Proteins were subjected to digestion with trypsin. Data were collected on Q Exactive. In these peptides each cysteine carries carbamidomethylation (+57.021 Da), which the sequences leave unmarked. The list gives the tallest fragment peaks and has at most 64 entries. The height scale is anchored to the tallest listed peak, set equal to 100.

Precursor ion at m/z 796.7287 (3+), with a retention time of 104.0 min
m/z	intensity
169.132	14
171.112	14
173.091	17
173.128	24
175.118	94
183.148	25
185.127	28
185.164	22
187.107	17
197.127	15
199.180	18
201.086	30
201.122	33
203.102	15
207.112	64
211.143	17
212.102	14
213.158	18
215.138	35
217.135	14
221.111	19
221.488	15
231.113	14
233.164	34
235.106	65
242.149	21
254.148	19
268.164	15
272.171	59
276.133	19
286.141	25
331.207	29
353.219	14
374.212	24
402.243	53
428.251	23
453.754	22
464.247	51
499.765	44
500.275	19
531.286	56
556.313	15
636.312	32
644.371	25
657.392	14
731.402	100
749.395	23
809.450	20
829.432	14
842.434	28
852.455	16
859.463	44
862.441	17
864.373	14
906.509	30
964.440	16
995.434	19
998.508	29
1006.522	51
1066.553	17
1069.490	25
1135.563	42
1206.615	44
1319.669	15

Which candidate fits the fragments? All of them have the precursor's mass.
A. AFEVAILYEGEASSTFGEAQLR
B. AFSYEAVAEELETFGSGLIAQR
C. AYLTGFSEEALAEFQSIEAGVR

C - AYLTGFSEEALAEFQSIEAGVR. b and y ions matched: 1 for A, 3 for B and 13 for C.

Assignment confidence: 0.99
Explained peaks: EA-CO internal 173.09 | SI-CO internal 173.13 | y1 175.12 | AL internal 185.13 | LT-H2O internal 197.13 | EA internal 201.09 | SI internal 201.12 | a2 207.11 | LT internal 215.14 | b2 235.11 | FQ internal 276.13 | y3 331.21 | y4 402.24 | y5 531.29 | y6 644.37 | y7 731.40 | y8-NH3 842.43 | y8 859.46 | y9 1006.52 | b10 1069.49 | y10 1135.56 | y11 1206.62 | y12 1319.67